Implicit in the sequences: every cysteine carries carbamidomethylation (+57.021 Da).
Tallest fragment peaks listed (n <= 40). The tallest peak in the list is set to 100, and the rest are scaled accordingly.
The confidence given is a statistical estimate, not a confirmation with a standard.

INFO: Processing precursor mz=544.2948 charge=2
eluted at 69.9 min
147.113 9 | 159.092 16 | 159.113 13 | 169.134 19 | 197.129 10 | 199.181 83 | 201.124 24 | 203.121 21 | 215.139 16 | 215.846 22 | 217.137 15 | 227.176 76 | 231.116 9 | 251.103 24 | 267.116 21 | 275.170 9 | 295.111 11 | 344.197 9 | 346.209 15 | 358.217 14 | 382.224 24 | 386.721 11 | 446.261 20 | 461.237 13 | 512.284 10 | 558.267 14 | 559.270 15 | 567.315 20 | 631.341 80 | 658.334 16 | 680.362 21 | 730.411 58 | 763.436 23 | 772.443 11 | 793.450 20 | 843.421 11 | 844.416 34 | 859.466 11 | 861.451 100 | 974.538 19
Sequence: DISPFGNIPK
Estimated confidence: 85%
Close rivals: NLLDAVDQAK selected as M+1 (confidence 5%)
More than one sequence is compatible with the scan.
Modifications: none
Molecular formula: C50H78N12O15
Monoisotopic mass: 1086.5710 Da
Share of listed intensity explained: 9%
Backbone bonds with an ion: 4 of 9
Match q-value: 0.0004
Taxon: Bos taurus
Precursor neutral mass: 1086.575 Da
Residues the ladder does not order: D1-I2, P4-I8
Fragment annotation, taking the likeliest candidate:
mz,ion
147.113,y1
201.124,a2
386.721,y7²⁺
844.416,b8
859.466,y8

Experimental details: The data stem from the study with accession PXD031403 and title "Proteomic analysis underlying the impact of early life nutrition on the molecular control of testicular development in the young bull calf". The sample was prepared from Bos taurus. Conditions of this sample: material: testes parenchyma. enzyme=trypsin. Spectra from Q Exactive, fragmentation method HCD.